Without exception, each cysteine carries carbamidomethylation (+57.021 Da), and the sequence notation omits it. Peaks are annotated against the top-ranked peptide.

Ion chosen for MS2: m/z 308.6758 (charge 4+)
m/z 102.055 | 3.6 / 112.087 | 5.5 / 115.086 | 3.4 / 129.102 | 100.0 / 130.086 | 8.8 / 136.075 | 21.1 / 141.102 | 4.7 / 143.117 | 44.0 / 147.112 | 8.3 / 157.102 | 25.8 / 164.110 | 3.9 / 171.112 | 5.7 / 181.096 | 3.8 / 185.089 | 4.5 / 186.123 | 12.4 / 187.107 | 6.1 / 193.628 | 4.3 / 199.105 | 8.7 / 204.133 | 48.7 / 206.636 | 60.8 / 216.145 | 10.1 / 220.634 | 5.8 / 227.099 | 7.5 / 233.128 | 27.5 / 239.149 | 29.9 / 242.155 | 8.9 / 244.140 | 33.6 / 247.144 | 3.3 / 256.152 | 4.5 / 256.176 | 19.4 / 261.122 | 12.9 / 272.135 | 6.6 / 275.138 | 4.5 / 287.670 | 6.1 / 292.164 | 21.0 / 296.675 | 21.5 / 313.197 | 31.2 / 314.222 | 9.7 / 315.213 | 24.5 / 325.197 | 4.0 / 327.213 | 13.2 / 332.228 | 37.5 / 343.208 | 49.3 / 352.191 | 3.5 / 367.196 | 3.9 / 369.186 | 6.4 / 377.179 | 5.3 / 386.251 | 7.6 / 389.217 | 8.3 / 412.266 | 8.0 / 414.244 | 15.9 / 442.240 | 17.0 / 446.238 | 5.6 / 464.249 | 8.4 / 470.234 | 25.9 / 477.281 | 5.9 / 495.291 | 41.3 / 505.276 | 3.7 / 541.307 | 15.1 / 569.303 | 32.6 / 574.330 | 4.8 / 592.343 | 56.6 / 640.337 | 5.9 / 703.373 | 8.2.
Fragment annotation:
147.112 → y1+ +K
204.133 → y2+ +G
332.228 → y3+ +K
495.291 → y4+ +Y
592.343 → y5+ +P
296.675 → y5++
171.112 → b2+ +AV
327.213 → b3+ +R
164.110 → b3++
414.244 → b4+ +S
256.152 → b5++ +P
640.337 → b6+ +E
129.102 → y1-H2O+
130.086 → y1-NH3+
186.123 → y2-H2O+
187.107 → y2-NH3+
477.281 → y4-H2O+
703.373 → y6-H2O+
352.191 → y6-H2O++
247.144 → b5-H2O++
143.117 → a2+
386.251 → a4+
325.197 → internal-VRS-H2O
343.208 → internal-VRS
389.217 → internal-PYK
446.238 → internal-PYKG
470.234 → internal-RSPE
102.055 → E immonium
112.087 → R-NH3 immonium
136.075 → Y immonium
Candidate peptides: {"AVRSPEPYKGK": 0.99}
Chemical formula: C55H90N16O16
Monoisotopic mass: 1230.6721 Da
Share of listed intensity explained: 55%

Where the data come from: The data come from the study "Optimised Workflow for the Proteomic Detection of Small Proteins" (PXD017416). The sample is from Bacillus subtilis subsp. subtilis str. 168. Recorded for this sample: strain: 168 trp+; material: cells (intracellular proteins); extract: Lys-C digest; method: Q Exactive, HCD. Note that fragmentation was by HCD.